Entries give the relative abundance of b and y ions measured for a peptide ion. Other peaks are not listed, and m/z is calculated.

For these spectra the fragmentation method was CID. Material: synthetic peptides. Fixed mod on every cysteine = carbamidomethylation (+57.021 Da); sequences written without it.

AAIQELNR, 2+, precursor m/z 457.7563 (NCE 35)
843.4683,7 <y7>
772.4312,143 <y6>
740.3937,51 <b7>
659.3471,719 <y5>
626.3508,113 <b6>
531.2885,415 <y4>
513.2667,128 <b5>
422.2378,54 <y7 2+>
402.2459,227 <y3>
386.7192,1000 <y6 2+>
384.2242,125 <b4>
330.1772,75 <y5 2+>
289.1619,214 <y2>
256.1656,183 <b3>
175.1190,62 <y1>
143.0815,22 <b2>

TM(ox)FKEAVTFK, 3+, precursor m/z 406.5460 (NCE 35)
969.5404,1 <y8>
924.4495,8 <b8>
823.4019,26 <b7>
822.4720,3 <y7>
724.3334,115 <b6>
694.3770,124 <y6>
653.2963,55 <b5>
565.3344,188 <y5>
558.7916,277 <y9 2+>
536.2626,35 <b9 2+>
524.2537,49 <b4>
494.2973,352 <y4>
485.2738,1000 <y8 2+>
462.7284,39 <b8 2+>
412.2046,47 <b7 2+>
411.7396,47 <y7 2+>
396.1588,200 <b3>
395.2289,875 <y3>
362.6703,366 <b6 2+>
347.6921,19 <y6 2+>
327.1518,95 <b5 2+>
294.1812,280 <y2>
283.1708,28 <y5 2+>
262.6305,52 <b4 2+>
249.0903,217 <b2>
247.6523,85 <y4 2+>
198.1181,31 <y3 2+>
147.1128,55 <y1>

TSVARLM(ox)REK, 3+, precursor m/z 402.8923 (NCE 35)
692.3760,2 <y5>
579.2919,1 <y4>
553.3110,426 <y9 2+>
530.7820,125 <b9 2+>
515.2936,14 <b5>
509.7950,1000 <y8 2+>
466.2607,14 <b8 2+>
460.2607,363 <y7 2+>
432.2565,3 <y3>
424.7422,24 <y6 2+>
388.2102,55 <b7 2+>
359.1925,15 <b4>
288.1554,10 <b3>
276.1554,17 <y2>
258.1505,5 <b5 2+>
189.0870,136 <b2>
147.1128,20 <y1>

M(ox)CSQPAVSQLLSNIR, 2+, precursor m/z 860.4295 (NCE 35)
1572.8163,9 <y14>
1545.7400,35 <b14>
1412.7856,81 <y13>
1325.7535,96 <y12>
1318.6130,33 <b12>
1231.5809,148 <b11>
1197.6949,1000 <y11>
1118.4969,64 <b10>
1100.6422,70 <y10>
1029.6051,158 <y9>
1005.4128,42 <b9>
930.5367,528 <y8>
877.3542,28 <b8>
843.5047,104 <y7>
790.3222,263 <b7>
786.9117,10 <y14 2+>
715.4461,134 <y6>
706.8964,20 <y13 2+>
691.2538,80 <b6>
663.3804,37 <y12 2+>
602.3621,133 <y5>
599.3511,46 <y11 2+>
550.8248,8 <y10 2+>
523.1639,197 <b4>
515.3062,12 <y9 2+>
489.2780,264 <y4>
422.2560,6 <y7 2+>
402.2459,40 <y3>
395.1053,51 <b3>
308.0733,97 <b2>
288.2030,19 <y2>

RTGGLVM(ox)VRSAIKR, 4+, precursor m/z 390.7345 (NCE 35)
731.3868,7 <b7>
702.4112,3 <y13 2+>
693.4059,3 <b13 2+>
651.8874,11 <y12 2+>
629.3585,21 <b12 2+>
623.3766,15 <y11 2+>
594.8659,38 <y10 2+>
584.3515,86 <b6>
574.3671,38 <y5>
572.8164,93 <b11 2+>
538.3239,797 <y9 2+>
537.2979,54 <b10 2+>
493.7818,49 <b9 2+>
488.7897,1000 <y8 2+>
487.3351,83 <y4>
485.2831,652 <b5>
468.6099,28 <y13 3+>
462.6064,22 <b13 3+>
434.9273,21 <y12 3+>
419.9081,13 <b12 3+>
416.2980,70 <y3>
415.7313,382 <b8 2+>
415.2720,382 <y7 2+>
382.2134,194 <b11 3+>
372.1990,434 <b4>
366.1971,100 <b7 2+>
365.7378,100 <y6 2+>
359.2183,269 <y9 3+>
358.5343,33 <b10 3+>
326.1955,124 <y8 3+>
315.1775,37 <b3>
303.2139,51 <y2>
292.6794,43 <b6 2+>
277.1837,32 <y7 3+>
258.1561,21 <b2>
244.1712,13 <y4 2+>
244.1609,13 <y6 3+>
243.1452,12 <b5 2+>
208.6526,23 <y3 2+>
192.1272,2 <y5 3+>
175.1190,109 <y1>
163.1165,1 <y4 3+>
158.0924,10 <b3 2+>
152.1106,1 <y2 2+>

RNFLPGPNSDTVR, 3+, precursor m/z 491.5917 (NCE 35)
942.4639,109 <y9>
896.4737,6 <b8>
845.4112,56 <y8>
788.3897,71 <y7>
782.4308,2 <b7>
691.3369,57 <y6>
685.3780,393 <b6>
649.8280,13 <b12 2+>
628.3566,11 <b5>
600.2938,14 <b11 2+>
577.2940,108 <y5>
549.7700,41 <b10 2+>
531.3038,1000 <b4>
528.2776,21 <y10 2+>
490.2620,2 <y4>
471.7356,885 <y9 2+>
448.7405,54 <b8 2+>
423.2092,6 <y8 2+>
418.2197,204 <b3>
394.6985,518 <y7 2+>
391.7190,39 <b7 2+>
375.2350,67 <y3>
346.1721,5 <y6 2+>
343.1927,87 <b6 2+>
314.6819,53 <b5 2+>
289.1506,7 <y5 2+>
274.1874,13 <y2>
271.1513,12 <b2>
266.1555,74 <b4 2+>
209.6135,2 <b3 2+>
188.1212,1 <y3 2+>
175.1190,19 <y1>

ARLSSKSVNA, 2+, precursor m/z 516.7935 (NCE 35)
961.5425,1 <y9>
943.5320,3 <b9>
829.4890,593 <b8>
805.4414,106 <y8>
730.4206,111 <b7>
692.3574,39 <y7>
643.3886,504 <b6>
605.3253,42 <y6>
481.2749,1000 <y9 2+>
472.2696,480 <b9 2+>
428.2616,182 <b4>
415.2481,260 <b8 2+>
403.2243,9 <y8 2+>
390.1983,36 <y4>
365.7140,70 <b7 2+>
341.2296,70 <b3>
322.1979,43 <b6 2+>
303.1663,47 <y3>
258.1505,5 <b5 2+>
228.1455,122 <b2>
204.0979,230 <y2>

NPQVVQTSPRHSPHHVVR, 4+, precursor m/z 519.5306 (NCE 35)
1331.6815,1 <b12>
1244.6494,1 <b11>
1107.5906,1 <b10>
968.5173,1 <y8>
951.4894,1 <b9>
950.9981,1 <b17 2+>
932.5061,1 <y16 2+>
901.4639,1 <b16 2+>
868.4768,3 <y15 2+>
854.4366,3 <b8>
831.4584,1 <y7>
818.9426,23 <y14 2+>
783.4002,28 <b14 2+>
769.4084,52 <y13 2+>
767.4046,6 <b7>
744.4264,10 <y6>
705.3791,60 <y12 2+>
666.3569,30 <b6>
666.3444,30 <b12 2+>
654.8552,82 <y11 2+>
654.3574,82 <y17 3+>
647.3736,11 <y5>
634.3345,22 <b17 3+>
622.0065,344 <y16 3+>
611.3392,33 <y10 2+>
601.3116,11 <b16 3+>
568.2889,26 <b15 3+>
554.2989,7 <b10 2+>
546.2975,1000 <y14 3+>
538.2984,7 <b5>
513.2747,141 <y13 3+>
484.7623,28 <y8 2+>
476.9163,14 <b13 3+>
470.5885,246 <y12 3+>
439.2299,61 <b4>
436.9059,93 <y11 3+>
416.2328,12 <y7 2+>
415.5547,1 <b11 3+>
407.8952,36 <y10 3+>
375.5443,3 <y9 3+>
373.2558,57 <y3>
340.1616,54 <b3>
324.1904,37 <y5 2+>
274.1874,9 <y2>
255.6610,84 <y4 2+>
216.4627,2 <y5 3+>
212.1030,26 <b2>
187.1315,1 <y3 2+>
175.1190,13 <y1>

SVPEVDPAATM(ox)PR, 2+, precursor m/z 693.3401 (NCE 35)
1211.5613,1 <b12>
1199.5725,14 <y11>
1114.5085,4 <b11>
1102.5198,2 <y10>
973.4772,12 <y9>
967.4731,3 <b10>
874.4088,43 <y8>
866.4254,5 <b9>
795.3883,3 <b8>
759.3818,53 <y7>
724.3512,1 <b7>
662.3290,5 <y6>
649.8241,1 <y12 2+>
627.2985,17 <b6>
600.2899,1000 <y11 2+>
591.2919,10 <y5>
520.2548,6 <y4>
512.2715,12 <b5>
487.2422,1 <y9 2+>
419.2071,6 <y3>
413.2031,3 <b4>
380.1945,1 <y7 2+>
284.1605,1 <b3>
272.1717,5 <y2>
187.1077,1 <b2>

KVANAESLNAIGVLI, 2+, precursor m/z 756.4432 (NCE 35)
1383.7842,1 <y14>
1380.7845,5 <b14>
1284.7158,46 <y13>
1267.7004,424 <b13>
1213.6787,24 <y12>
1168.6321,72 <b12>
1111.6106,302 <b11>
1099.6357,13 <y11>
1028.5986,13 <y10>
998.5266,114 <b10>
927.4894,37 <b9>
899.5560,38 <y9>
813.4465,81 <b8>
812.5240,25 <y8>
700.3624,153 <b7>
699.4399,145 <y7>
690.8959,1000 <b14 2+>
634.3539,619 <b13 2+>
613.3304,107 <b6>
585.3970,65 <y6>
584.8196,137 <b12 2+>
556.3090,54 <b11 2+>
514.3599,54 <y5>
499.7669,35 <b10 2+>
484.2878,28 <b5>
464.2484,13 <b9 2+>
413.2507,30 <b4>
407.2269,9 <b8 2+>
401.2758,55 <y4>
344.2544,84 <y3>
299.2078,23 <b3>
245.1860,92 <y2>
228.1707,4 <b2>

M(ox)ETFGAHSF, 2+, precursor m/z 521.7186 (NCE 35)
895.3945,107 <y8>
877.3509,119 <b8>
790.3188,195 <b7>
766.3519,1000 <y7>
665.3042,786 <y6>
653.2599,102 <b6>
582.2228,16 <b5>
461.2143,113 <y4>
448.2009,244 <y8 2+>
439.1791,776 <b8 2+>
395.6631,135 <b7 2+>
390.1772,914 <y3>
378.1329,417 <b3>
333.1557,28 <y6 2+>
277.0853,950 <b2>
253.1183,182 <y2>
231.1108,61 <y4 2+>
166.0863,156 <y1>

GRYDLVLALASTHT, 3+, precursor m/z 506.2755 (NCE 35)
1260.6947,1 <b12>
1072.6150,1 <b10>
1001.5778,1 <b9>
912.5149,1 <y9>
888.4938,78 <b8>
817.4567,25 <b7>
813.4465,8 <y8>
730.3988,1 <y13 2+>
704.3726,41 <b6>
700.3624,181 <y7>
699.3804,1000 <b13 2+>
652.3483,1 <y12 2+>
630.8510,35 <b12 2+>
629.3253,75 <y6>
605.3042,11 <b5>
580.3271,91 <b11 2+>
570.8166,1 <y11 2+>
536.8111,217 <b10 2+>
516.2413,152 <y5>
492.2201,49 <b4>
456.7611,4 <y9 2+>
445.2041,413 <y4>
444.7505,413 <b8 2+>
409.2320,66 <b7 2+>
407.2269,42 <y8 2+>
377.1932,1 <b3>
358.1721,53 <y3>
352.6899,12 <b6 2+>
350.6848,21 <y7 2+>
315.1663,19 <y6 2+>
303.1557,1 <b5 2+>
258.6243,1 <y5 2+>
257.1244,14 <y2>
223.1057,1 <y4 2+>
214.1299,1 <b2>
189.1002,1 <b3 2+>

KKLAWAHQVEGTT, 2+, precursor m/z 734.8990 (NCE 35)
1340.6957,32 <y12>
1248.6848,12 <b11>
1212.6007,50 <y11>
1191.6633,31 <b10>
1099.5167,97 <y10>
1062.6207,171 <b9>
1028.4796,97 <y9>
963.5523,97 <b8>
842.4003,112 <y8>
835.4937,91 <b7>
771.3632,164 <y7>
698.4348,208 <b6>
675.3699,1000 <b12 2+>
670.8515,161 <y12 2+>
634.3043,89 <y6>
627.3977,158 <b5>
624.8460,90 <b11 2+>
596.3353,342 <b10 2+>
550.2620,33 <y10 2+>
506.2457,28 <y5>
482.2798,29 <b8 2+>
441.3184,89 <b4>
418.2505,14 <b7 2+>
407.1772,33 <y4>
386.1852,8 <y7 2+>
370.2813,48 <b3>
278.1347,7 <y3>
257.1972,35 <b2>
221.1132,3 <y2>